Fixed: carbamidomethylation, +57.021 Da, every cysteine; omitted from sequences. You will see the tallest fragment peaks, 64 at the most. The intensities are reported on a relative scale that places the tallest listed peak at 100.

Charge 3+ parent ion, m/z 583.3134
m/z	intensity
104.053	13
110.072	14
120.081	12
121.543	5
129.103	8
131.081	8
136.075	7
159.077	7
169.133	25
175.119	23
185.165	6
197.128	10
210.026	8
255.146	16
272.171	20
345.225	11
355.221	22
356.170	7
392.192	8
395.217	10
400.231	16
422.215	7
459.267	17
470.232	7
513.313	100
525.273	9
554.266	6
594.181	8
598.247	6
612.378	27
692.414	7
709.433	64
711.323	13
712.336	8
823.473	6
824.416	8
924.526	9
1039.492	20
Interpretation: GTMGNHLLTNPVLQPR
P(correct): 99%
Lower-ranked matches: -
Elemental formula: C75H126N24O22S
Calculated mass: 1746.9199 Da
Intensity explained: 77%
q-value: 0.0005
Stretches of unproven order: G1-T2, M3-H6
Explained peaks:
104.053	immonium M
110.072	immonium H
131.081	a2
159.077	b2
169.133	internal PV-CO
175.119	y1
197.128	internal PV
255.146	y2-NH3
272.171	y2
355.221	y6 2+
356.170	b7 2+
400.231	y3
422.215	internal GNHL
513.313	y4
598.247	b6
612.378	y5
692.414	y6-NH3
709.433	y6
711.323	b7
823.473	y7
824.416	b8
924.526	y8
1039.492	b10

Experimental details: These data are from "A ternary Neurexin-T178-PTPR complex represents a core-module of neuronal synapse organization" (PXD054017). Species listed for the study: Mus musculus and Rattus norvegicus. The sample: genotype: T178B knockdown (shRNA); treatment: affinity purification with anti-PTPRS; method: Q Exactive HF-X, HCD top25. Digest: trypsin.